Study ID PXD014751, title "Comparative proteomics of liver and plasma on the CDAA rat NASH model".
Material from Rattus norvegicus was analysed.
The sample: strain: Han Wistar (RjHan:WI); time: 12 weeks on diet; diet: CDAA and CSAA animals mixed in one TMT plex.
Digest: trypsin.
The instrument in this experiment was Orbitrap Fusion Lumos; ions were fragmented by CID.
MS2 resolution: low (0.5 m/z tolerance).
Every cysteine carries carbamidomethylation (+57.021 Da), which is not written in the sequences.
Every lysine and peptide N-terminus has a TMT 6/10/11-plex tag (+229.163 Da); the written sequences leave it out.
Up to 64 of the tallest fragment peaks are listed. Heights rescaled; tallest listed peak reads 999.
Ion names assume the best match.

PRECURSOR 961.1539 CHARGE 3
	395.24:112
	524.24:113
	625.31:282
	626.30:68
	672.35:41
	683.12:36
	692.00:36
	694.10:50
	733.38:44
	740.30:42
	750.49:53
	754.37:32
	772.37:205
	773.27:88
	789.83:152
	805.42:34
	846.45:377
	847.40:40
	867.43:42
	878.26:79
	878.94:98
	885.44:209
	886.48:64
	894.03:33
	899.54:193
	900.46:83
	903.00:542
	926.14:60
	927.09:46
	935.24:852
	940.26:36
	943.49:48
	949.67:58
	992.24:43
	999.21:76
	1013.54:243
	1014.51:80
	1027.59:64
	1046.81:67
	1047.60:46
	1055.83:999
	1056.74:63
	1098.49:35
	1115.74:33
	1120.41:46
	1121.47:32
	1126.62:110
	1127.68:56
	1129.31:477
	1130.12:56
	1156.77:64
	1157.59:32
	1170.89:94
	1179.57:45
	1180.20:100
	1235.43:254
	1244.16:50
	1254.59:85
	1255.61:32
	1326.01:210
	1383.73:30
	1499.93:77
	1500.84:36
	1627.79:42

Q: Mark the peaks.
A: 395.24 = y3; 524.24 = y4; 625.31 = y5; 626.30 = y5 isotope; 672.35 = b4; 692.00 = y11++; 750.49 = b11++; 754.37 = y6-H2O; 772.37 = y6; 773.27 = y6 isotope; 867.43 = y7-H2O; 878.94 = b13++; 885.44 = y7; 886.48 = y7 isotope; 899.54 = b6; 900.46 = b6 isotope; 926.14 = b14-H2O++; 935.24 = b14++; 992.24 = y16++; 999.21 = b15++; 1013.54 = y8; 1014.51 = y8 isotope; 1027.59 = b7; 1055.83 = b16++; 1126.62 = y9; 1127.68 = y9 isotope; 1129.31 = b17++; 1156.77 = b8; 1157.59 = b8 isotope; 1170.89 = b18-H2O++; 1179.57 = b18++; 1235.43 = b19-H2O++; 1244.16 = b19++; 1254.59 = y10 or b9-NH3; 1326.01 = b20++; 1627.79 = b12

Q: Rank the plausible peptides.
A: NLSQNIQEDDLQQLQLFTEYGR
Chance of being right: 99%
Not ruled out: n/a

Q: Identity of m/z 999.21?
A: The ion b15++ gives the peak at m/z 999.21; it corresponds to the first 15 residues (NLSQNIQEDDLQQLQ), charge 2+.

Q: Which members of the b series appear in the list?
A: b4, b6, b7, b8, b11, b12, b13, b14, b15, b16, b17, b18, b19 and b20.

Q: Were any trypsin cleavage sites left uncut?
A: None present.

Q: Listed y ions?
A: y3, y4, y5, y6, y7, y8, y9, y11 and y16.